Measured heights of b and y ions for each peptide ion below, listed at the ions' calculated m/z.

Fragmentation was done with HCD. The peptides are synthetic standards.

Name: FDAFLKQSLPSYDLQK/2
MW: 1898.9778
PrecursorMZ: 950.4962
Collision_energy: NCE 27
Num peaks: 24
147.11 8 y1+
263.10 8 b2+
275.17 12 y2+
334.14 35 b3+
388.26 19 y3+
481.21 19 b4+
503.28 12 y4+
594.29 19 b5+
653.85 12 y11++
666.35 4 y5+
710.40 8 y12++
722.39 4 b6+
756.87 4 b13++
783.93 8 y13++
819.45 31 y14++
850.43 100 y7+
937.48 12 b8+
963.51 19 y8+
1050.56 65 b9+
1178.61 31 y10+
1306.70 35 y11+
1419.78 12 y12+
1512.74 8 b13+
1625.82 4 b14+

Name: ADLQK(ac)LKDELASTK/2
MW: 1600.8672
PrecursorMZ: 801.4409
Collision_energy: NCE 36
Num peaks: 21
147.11 100 y1+
187.07 31 b2+
248.16 85 y2+
300.16 70 b3+
335.19 87 y3+
406.23 59 y4+
428.21 15 b4+
519.31 28 y5+
587.84 16 y10++
598.32 76 b5+
648.36 34 y6+
708.41 32 y12++
711.40 13 b6+
763.38 59 y7+
891.48 82 y8+
954.53 11 b8+
1004.56 94 y9+
1083.57 33 b9+
1174.67 62 y10+
1196.65 11 b10+
1302.73 10 y11+

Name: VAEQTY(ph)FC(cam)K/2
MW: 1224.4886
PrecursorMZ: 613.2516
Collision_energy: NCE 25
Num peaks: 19
147.11 19 y1+
171.11 90 b2+
300.16 30 b3+
307.14 20 y2+
399.65 10 y5++
428.21 11 b4+
454.21 39 y3+
463.68 20 y6++
528.20 44 y7++
529.26 5 b5+
563.72 45 y8++
697.24 45 y4+
772.29 4 b6+
798.29 100 y5+
919.36 1 b7+
926.35 28 y6+
1055.39 64 y7+
1079.39 3 b8+
1126.43 46 y8+

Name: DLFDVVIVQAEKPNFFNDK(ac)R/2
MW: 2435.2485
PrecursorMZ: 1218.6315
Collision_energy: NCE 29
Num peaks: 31
175.12 7 y1+
229.12 16 b2+
345.22 50 y2+
376.19 9 b3+
460.25 2 y3+
491.21 49 b4+
590.28 63 b5+
689.35 68 b6+
704.35 5 y11++
721.36 6 y5+
768.38 2 y12++
802.43 38 b7+
817.92 9 y13++
868.43 4 y6+
874.46 17 y14++
901.50 18 b8+
923.99 11 y15++
973.53 9 y16++
982.47 3 y7+
1029.56 2 b9+
1031.04 4 y17++
1079.53 100 y8+
1100.60 7 b10+
1104.58 2 y18++
1207.62 27 y9+
1336.66 21 y10+
1407.70 31 y11+
1535.76 27 y12+
1634.83 24 y13+
1747.91 16 y14+
1846.98 5 y15+

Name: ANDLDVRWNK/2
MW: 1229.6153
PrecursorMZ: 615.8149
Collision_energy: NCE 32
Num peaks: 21
147.11 30 y1+
186.09 49 b2+
261.16 11 y2+
301.11 100 b3+
351.71 13 y5++
409.22 4 y6++
414.20 4 b4+
447.24 11 y3+
465.76 23 y7++
523.27 48 y8++
529.23 9 b5+
580.30 38 y9++
603.34 28 y4+
702.40 70 y5+
784.39 16 b7+
817.43 87 y6+
930.52 33 y7+
970.47 7 b8+
1045.54 53 y8+
1084.52 17 b9+
1159.59 4 y9+

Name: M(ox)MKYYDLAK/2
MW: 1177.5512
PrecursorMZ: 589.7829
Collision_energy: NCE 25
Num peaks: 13
147.11 100 y1+
218.15 42 y2+
279.08 29 b2+
331.23 69 y3+
450.74 22 y7++
570.24 13 b4+
609.32 11 y5+
772.39 84 y6+
848.33 62 b6+
900.48 64 y7+
961.42 25 b7+
1031.52 19 y8+
1032.45 49 b8+

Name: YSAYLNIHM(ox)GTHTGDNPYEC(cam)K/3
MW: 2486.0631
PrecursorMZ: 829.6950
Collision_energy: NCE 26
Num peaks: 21
147.11 6 y1+
251.10 23 b2+
307.14 23 y2+
322.14 29 b3+
436.19 5 y3+
485.20 13 b4+
696.30 18 y5+
702.82 13 b12++
763.31 22 y13++
810.35 22 y6+
831.84 53 y14++
839.37 6 b15++
888.38 29 y15++
896.39 12 b16++
945.40 100 y16++
982.39 14 y8+
1001.94 88 y17++
1083.47 67 y18++
1090.97 12 b19++
1118.99 59 y19++
1162.51 42 y20++

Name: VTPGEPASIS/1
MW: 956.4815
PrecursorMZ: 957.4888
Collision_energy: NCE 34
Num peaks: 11
201.12 26 b2+
219.13 3 y2+
306.17 9 y3+
355.20 3 b4+
377.20 2 y4+
474.26 100 y5+
484.24 5 b5+
652.33 18 b7+
739.36 9 b8+
757.37 49 y8+
858.42 4 y9+

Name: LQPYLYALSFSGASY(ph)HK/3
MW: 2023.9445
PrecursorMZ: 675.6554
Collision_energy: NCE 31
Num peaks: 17
147.11 12 y1+
242.15 61 b2+
415.17 4 y7++
488.70 4 y8++
588.76 4 y10++
614.23 7 y4+
705.81 6 y12++
742.29 24 y6+
762.35 33 y13++
829.32 38 y7+
843.88 4 y14++
892.41 100 y15++
976.39 24 y8+
1063.42 55 y9+
1176.51 37 y10+
1247.55 28 y11+
1410.61 21 y12+

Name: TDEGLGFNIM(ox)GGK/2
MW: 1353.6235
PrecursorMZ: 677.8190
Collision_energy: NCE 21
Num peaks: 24
147.11 2 y1+
204.13 2 y2+
217.08 24 b2+
261.16 16 y3+
346.12 19 b3+
403.15 19 b4+
408.19 14 y4+
476.75 2 y9++
505.26 2 y10++
516.23 40 b5+
521.28 7 y5+
569.78 37 y11++
573.25 6 b6+
627.30 5 y12++
635.32 26 y6+
720.32 8 b7+
782.39 19 y7+
834.36 3 b8+
839.41 100 y8+
947.45 4 b9+
952.49 11 y9+
1009.51 24 y10+
1094.48 5 b10+
1138.56 8 y11+